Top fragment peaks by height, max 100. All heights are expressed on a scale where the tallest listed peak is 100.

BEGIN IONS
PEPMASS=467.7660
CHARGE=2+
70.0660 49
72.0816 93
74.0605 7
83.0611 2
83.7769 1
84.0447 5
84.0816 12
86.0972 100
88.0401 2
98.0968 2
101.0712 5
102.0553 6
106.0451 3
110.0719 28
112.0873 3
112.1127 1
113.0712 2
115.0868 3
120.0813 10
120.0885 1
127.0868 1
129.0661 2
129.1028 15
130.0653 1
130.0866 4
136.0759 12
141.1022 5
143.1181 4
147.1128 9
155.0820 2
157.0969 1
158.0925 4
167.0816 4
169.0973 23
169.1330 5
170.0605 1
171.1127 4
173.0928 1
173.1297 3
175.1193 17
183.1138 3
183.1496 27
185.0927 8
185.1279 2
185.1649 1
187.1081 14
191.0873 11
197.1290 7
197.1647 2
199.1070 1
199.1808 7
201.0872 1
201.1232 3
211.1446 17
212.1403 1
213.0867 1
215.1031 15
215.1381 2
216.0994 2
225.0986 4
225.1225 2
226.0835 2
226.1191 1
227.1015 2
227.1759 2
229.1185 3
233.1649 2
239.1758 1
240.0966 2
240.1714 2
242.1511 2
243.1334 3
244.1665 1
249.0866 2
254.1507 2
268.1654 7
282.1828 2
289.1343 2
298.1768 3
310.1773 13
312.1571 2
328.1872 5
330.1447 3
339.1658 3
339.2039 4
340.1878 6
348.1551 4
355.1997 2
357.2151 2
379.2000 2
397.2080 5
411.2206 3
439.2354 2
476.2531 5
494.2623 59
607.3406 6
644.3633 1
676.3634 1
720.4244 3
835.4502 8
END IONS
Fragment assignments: 70.0660 is imm(P), 72.0816 is imm(V), 84.0816 is imm(K-NH3), 86.0972 is imm(L/I), 88.0401 is imm(D), 129.1028 is y1-H2O, 130.0866 is y1-NH3, 136.0759 is imm(Y), 147.1128 is y1, 157.0969 is int(PS-CO), 167.0816 is int(PS-H2O), 183.1496 is int(IP-CO), 185.0927 is int(PS), 187.1081 is a2, 199.1808 is int(LI-CO), 201.1232 is int(DL-CO), 211.1446 is int(IP), 215.1031 is b2, 227.1759 is int(LI), 229.1185 is int(DL), 298.1768 is int(IPS), 310.1773 is y2, 328.1872 is b3, 330.1447 is int(PSY-H2O), 348.1551 is int(PSY), 379.2000 is y3-H2O, 397.2080 is y3, 476.2531 is y4-H2O, 494.2623 is y4, 607.3406 is y5, 720.4244 is y6, 835.4502 is y7
Matches:
  VDLIPSYK (prob. 0.99)
Modified residues: none
Precursor error: +0.3 ppm
Explained intensity: 67%
From protein: 5'-3' exonuclease (ypcP, A0ABY3ZAI6)
Position in protein: 64-71
Taxon: Streptomyces rimosus
Order not shown by the fragments: none

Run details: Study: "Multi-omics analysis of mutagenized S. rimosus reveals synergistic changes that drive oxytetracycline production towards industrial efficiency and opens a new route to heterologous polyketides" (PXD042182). Sample origin: Streptomyces rimosus subsp. rimosus. Sample conditions: material: cells. Enzyme: trypsin. Instrument of acquisition: Q Exactive HF. Fragments with a clear isotope pattern were recalculated as singly charged ions.